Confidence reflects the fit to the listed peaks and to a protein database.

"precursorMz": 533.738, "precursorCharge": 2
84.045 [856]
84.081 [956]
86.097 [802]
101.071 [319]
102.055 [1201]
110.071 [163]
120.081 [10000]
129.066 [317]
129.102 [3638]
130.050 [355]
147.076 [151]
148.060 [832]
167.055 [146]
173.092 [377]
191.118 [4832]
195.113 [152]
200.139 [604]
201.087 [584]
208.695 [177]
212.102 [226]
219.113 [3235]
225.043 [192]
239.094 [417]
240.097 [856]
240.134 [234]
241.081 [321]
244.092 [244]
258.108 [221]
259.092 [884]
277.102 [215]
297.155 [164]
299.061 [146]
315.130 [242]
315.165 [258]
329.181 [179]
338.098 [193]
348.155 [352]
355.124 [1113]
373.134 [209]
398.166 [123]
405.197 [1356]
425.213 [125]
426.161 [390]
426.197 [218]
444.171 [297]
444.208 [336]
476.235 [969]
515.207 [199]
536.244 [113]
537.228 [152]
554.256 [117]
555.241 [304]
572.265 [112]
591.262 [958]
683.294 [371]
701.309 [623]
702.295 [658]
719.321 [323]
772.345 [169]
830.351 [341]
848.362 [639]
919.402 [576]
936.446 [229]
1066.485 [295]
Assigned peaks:
| m/z | ion |
|---|---|
| 148.060 | y1 +E |
| 277.102 | y2 +E |
| 405.197 | y3 +K |
| 476.235 | y4 +A |
| 591.262 | y5 +D |
| 719.321 | y6 +Q |
| 848.362 | y7 +E |
| 219.113 | b2 +FA |
| 348.155 | b3 +E |
| 130.050 | y1-H2O |
| 259.092 | y2-H2O |
| 701.309 | y6-H2O |
| 702.295 | y6-NH3 |
| 830.351 | y7-H2O |
| 191.118 | a2 |
| 173.092 | internal AE-CO |
| 200.139 | internal AK |
| 201.087 | internal AE |
| 240.097 | internal EQ-H2O |
| 244.092 | internal QD |
| 258.108 | internal EQ |
| 315.130 | internal QDA |
| 315.165 | internal DAK |
| 329.181 | internal AKE |
| 355.124 | internal EQD-H2O |
| 373.134 | internal EQD |
| 444.171 | internal AEQD |
| 444.208 | internal DAKE |
| 84.045 | immonium E-H2O |
| 84.081 | immonium K-NH3 |
| 101.071 | immonium Q |
| 102.055 | immonium E |
| 120.081 | immonium F |
ID: FAEQDAKEE
Match confidence: 99%
Not ruled out: none
Chemical formula: C45H67N11O19 | Protein match: Peptidyl-prolyl cis-trans isomerase FKBP5 (FKBP5, Q13451) | Species: Homo sapiens | Termini: one end was not made by the enzyme | Residues whose order the peaks leave open: F1-A2

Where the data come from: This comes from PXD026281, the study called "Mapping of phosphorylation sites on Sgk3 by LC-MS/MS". Sample source (organism): Homo sapiens. The study maps phosphorylation sites on recombinant human Sgk3 kinase purified from two expression hosts, insect Sf9 cells and human HEK 293T cells, to check stimulation loop, turn motif and hydrophobic motif phosphorylation. Each purified protein was digested with GluC and analysed by LC-MS/MS. Affinity- and ion-exchange-purified Sgk3 was reduced, alkylated with iodoacetamide, digested with GluC in urea/ammonium bicarbonate, and desalted on C18 stagetips. Nano-LC on a C18 column with a 60 min gradient, then data-dependent HCD on a Q Exactive HF or HF-X. Sample details: strain: HEK 293T cells (expression host); material: purified recombinant Sgk3 protein; extract: GluC digest. Proteolysis: Glu-C. Fragment peaks have been charge-reduced to 1+ wherever their charge could be determined.